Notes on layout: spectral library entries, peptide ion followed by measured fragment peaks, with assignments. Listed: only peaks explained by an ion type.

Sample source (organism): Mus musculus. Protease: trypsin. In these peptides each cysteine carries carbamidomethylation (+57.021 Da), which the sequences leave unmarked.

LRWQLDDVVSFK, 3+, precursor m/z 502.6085
120.081 [65] "immonium F"
129.102 [71] "y1-H2O"
130.086 [33] "y1-NH3"
147.113 [74] "y1"
159.092 [25] "immonium W"
187.108 [17] "int VS"
201.123 [17] "int LD-CO"
215.102 [11] "int DV"
229.118 [23] "int LD"
253.165 [31] "b2-NH3"
270.192 [23] "b2"
292.669 [10] "b4 2+"
294.181 [36] "y2"
330.130 [14] "int DDV"
381.212 [76] "y3"
456.272 [18] "b3"
480.281 [71] "y4"
556.334 [24] "a4"
579.351 [24] "y5"
584.329 [100] "b4"
669.419 [13] "a5"
694.375 [42] "y6"
697.411 [12] "b5"
809.401 [38] "y7"
812.444 [11] "b6"
910.448 [15] "b7-NH3"
927.468 [60] "b7"
Posterior probability: 0.99

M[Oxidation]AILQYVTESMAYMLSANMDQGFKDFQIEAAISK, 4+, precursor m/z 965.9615
104.053 [54] "immonium M"
120.081 [16] "immonium F"
129.102 [22] "y1-H2O"
136.076 [100] "immonium Y"
147.112 [9] "y1"
191.084 [10] "a2"
207.113 [8] "int AY-CO"
219.079 [24] "b2"
234.144 [39] "y2"
235.108 [10] "int AY"
267.116 [8] "int YM-CO"
295.110 [13] "int YM"
304.168 [9] "a3"
332.163 [44] "b3"
347.229 [18] "y3"
418.265 [16] "y4"
445.247 [10] "b4"
489.302 [18] "y5"
618.345 [18] "y6"
731.429 [11] "y7"
736.369 [27] "b6"
835.436 [38] "b7"
848.929 [8] "y15 2+"
971.468 [15] "y17 2+"
971.975 [27] "y17 2+ 13C"
1006.555 [8] "y9"
1006.991 [19] "y18 2+"
1007.495 [36] "y18 2+ 13C"
1041.997 [11] "y19-NH3 2+"
1050.504 [46] "y19 2+"
1051.006 [66] "y19 2+ 13C"
1065.529 [14] "b9"
1107.047 [27] "y20 2+"
1107.553 [58] "y20 2+ 13C"
1121.578 [16] "y10"
1134.550 [31] "b10-H2O"
1152.552 [17] "b10"
1172.572 [11] "y21 2+"
1173.076 [27] "y21 2+ 13C"
1289.622 [9] "y23 2+"
1354.627 [18] "b12"
1453.772 [8] "y13"
Posterior probability: 0.99

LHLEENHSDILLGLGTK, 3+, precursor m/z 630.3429
102.055 [14] "immonium E"
110.072 [85] "immonium H"
129.102 [57] "y1-H2O"
130.086 [28] "y1-NH3"
147.113 [40] "y1"
223.155 [31] "a2"
251.150 [100] "b2"
305.182 [22] "y3"
364.235 [17] "b3"
475.291 [25] "y5"
538.243 [25] "b9 2+"
588.374 [22] "y6"
592.644 [24] "y16 3+"
701.457 [18] "y7"
763.393 [22] "y14 2+"
819.938 [35] "y15 2+"
1016.596 [26] "y10"
Posterior probability: 0.99